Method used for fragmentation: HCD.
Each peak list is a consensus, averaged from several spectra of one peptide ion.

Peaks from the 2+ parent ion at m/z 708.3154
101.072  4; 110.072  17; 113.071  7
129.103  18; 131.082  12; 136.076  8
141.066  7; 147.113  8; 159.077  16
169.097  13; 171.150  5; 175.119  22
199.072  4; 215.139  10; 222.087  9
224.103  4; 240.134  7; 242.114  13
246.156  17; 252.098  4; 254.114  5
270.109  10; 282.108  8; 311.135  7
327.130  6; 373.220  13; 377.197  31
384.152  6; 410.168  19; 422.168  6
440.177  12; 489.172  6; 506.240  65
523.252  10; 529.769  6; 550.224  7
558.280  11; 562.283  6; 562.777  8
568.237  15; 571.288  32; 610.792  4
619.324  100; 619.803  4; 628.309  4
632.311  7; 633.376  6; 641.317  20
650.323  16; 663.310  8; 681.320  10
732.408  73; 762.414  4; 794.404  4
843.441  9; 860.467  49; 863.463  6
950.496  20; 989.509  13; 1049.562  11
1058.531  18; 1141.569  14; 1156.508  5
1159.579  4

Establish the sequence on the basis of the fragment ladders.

Precursor record: m/z 708.3154 | charge 2+ | neutral mass 1414.616 Da.

y-ion ladder, read starting at the C-terminus, from H2O plus a proton (19.018):
y1 175.119: +156.101 = R
y2 246.156: +71.037 = A
y3 377.197: +131.041 = M
y4 506.240: +129.043 = E
y5 619.324: +113.084 = L/I
y6 732.408: +113.084 = L/I
y7 860.467: +128.059 = Q
y8 989.509: +129.042 = E
y9 1156.508: +166.999 = S(+79.97)
Interval from the last y ion to the full peptide (MH+): 259.12 = a gap consistent with C + R, or K + M, or M + Q

Partial sequence: [259.12 Da]S(+79.97)EQLLEMAR. Leu and Ile weigh the same, so both are written L.

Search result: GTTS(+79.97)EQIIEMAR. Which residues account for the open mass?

GTT accounts for the 259.12 gap (calc. 259.117).
The whole peptide comes to 1414.616 Da, against 1414.616 measured.

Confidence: very high, 98%
Fragment matches:
m/z 101.072: imm(Q)
m/z 131.082: a2
m/z 141.066: b2-H2O
m/z 159.077: b2
m/z 175.119: y1
m/z 242.114: b3-H2O
m/z 246.156: y2
m/z 377.197: y3
m/z 506.240: y4
m/z 529.769: y9-H3PO4++
m/z 619.324: y5
m/z 732.408: y6
m/z 843.441: y7-NH3
m/z 860.467: y7
m/z 989.509: y8
m/z 1058.531: y9-H3PO4
m/z 1156.508: y9
m/z 1159.579: y10-H3PO4